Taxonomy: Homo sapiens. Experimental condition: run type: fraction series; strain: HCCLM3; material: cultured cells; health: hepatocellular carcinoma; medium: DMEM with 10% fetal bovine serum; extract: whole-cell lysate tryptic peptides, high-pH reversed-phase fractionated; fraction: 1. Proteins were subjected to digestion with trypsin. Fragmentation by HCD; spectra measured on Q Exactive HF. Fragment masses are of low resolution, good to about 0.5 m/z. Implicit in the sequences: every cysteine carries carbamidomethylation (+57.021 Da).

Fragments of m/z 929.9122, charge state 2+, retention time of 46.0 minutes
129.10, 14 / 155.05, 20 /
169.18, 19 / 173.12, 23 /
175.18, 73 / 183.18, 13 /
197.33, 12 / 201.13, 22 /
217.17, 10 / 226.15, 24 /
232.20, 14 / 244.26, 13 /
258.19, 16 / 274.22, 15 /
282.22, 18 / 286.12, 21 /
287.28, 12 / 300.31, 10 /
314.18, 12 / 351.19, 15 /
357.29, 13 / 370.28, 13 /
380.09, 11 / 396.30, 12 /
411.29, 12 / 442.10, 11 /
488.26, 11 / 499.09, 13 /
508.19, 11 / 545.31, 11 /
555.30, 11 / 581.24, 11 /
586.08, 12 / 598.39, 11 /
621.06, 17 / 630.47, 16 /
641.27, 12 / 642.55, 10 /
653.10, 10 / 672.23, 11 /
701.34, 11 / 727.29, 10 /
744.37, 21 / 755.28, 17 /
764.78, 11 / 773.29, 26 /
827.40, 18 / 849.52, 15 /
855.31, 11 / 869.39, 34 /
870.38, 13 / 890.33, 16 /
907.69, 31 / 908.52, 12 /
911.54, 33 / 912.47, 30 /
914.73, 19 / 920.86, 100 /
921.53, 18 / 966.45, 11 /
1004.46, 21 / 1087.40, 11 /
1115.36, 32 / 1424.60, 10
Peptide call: ATASSSAQEMEQQLAER and a sodium ion in place of a proton (+21.982 Da), position not fixed by the fragments (90%)
Neutral mass: 1857.810 Da
Matched peaks: 155.05: b2-18, 173.12: b2, 175.18: y1, 226.15: b3-18, 286.12: y2-18, 488.26: y4, 642.55: y10^2+, 744.37: y6, 764.78: y13^2+, 855.31: b9, 920.86: precursor-18^2+, 1004.46: y8, 1087.40: a11, 1115.36: b11, 1424.60: y12-17